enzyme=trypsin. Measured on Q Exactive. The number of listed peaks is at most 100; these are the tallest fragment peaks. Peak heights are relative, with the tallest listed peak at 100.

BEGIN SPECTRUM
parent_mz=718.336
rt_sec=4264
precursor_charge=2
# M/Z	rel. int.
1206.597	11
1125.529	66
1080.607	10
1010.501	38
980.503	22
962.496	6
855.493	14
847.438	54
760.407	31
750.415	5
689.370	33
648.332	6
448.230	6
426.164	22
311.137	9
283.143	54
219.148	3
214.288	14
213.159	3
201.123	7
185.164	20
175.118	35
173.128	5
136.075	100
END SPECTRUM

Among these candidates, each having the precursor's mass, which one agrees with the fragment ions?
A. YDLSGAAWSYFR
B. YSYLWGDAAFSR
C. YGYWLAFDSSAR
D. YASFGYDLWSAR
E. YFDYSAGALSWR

E.

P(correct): 99%
Marked peaks:
imm Y: 136.075
y10: 1125.529
a2: 283.143
y8: 847.438
y9: 1010.501
y1: 175.118
y6: 689.370
y7: 760.407
b3: 426.164
b2: 311.137
internal-LS: 201.123
y3: 448.230
internal-LS-CO: 173.128